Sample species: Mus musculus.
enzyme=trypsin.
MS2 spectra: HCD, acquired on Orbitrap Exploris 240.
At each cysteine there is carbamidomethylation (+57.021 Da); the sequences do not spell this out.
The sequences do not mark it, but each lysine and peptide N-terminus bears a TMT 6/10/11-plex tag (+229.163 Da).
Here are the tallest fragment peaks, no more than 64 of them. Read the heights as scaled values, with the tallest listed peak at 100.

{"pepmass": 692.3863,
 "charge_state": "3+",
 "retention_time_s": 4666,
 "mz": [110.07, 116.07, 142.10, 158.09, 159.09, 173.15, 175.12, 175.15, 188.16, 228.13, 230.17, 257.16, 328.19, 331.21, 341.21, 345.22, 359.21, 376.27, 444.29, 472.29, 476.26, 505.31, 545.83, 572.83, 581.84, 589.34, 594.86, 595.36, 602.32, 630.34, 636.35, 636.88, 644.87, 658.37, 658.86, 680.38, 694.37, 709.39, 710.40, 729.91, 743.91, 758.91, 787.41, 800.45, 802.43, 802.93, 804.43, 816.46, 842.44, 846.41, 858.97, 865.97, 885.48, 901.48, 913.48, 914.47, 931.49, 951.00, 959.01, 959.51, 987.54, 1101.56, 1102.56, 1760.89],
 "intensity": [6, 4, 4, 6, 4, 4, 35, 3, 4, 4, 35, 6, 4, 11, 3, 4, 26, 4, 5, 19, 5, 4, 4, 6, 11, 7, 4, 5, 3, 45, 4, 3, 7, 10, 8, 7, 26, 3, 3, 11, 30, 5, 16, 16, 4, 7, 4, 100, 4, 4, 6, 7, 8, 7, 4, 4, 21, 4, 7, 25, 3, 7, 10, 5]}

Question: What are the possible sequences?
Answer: ELWEKN[+0.9840]GAVIMAVR (near certain)

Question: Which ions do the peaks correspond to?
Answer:
158.09  y1-NH3
159.09  imm. W
175.12  y1
228.13  internal GAV
230.17  cleaved tag
257.16  y2-NH3
328.19  y3-NH3
331.21  a1
341.21  internal GAVI
345.22  y3
359.21  b1
444.29  a2
472.29  b2
476.26  y4
572.83  b5²⁺
589.34  y5
602.32  internal EKN[+0.9840]
630.34  b6²⁺
644.87  y10²⁺
658.37  b3
658.86  b7²⁺
694.37  b8²⁺
709.39  y11²⁺
743.91  b9²⁺
787.41  b4
800.45  b10²⁺
802.43  y12²⁺
802.93  y12²⁺ 13C
816.46  y8
858.97  y13²⁺
865.97  b11²⁺
901.48  b12²⁺
914.47  y9-NH3
931.49  y9

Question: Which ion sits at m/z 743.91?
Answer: m/z 743.91 is identified as b9²⁺, representing the first 9 residues (ELWEKNGAV), charge 2+.

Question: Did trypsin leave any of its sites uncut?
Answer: 1 altogether: after K5.

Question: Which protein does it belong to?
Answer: Peroxiredoxin-like 2A (Prxl2a, Q9CYH2), residues 57 to 70.

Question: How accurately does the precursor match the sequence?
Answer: Referenced to the computed m/z of 692.3956, the error is -13.5 ppm.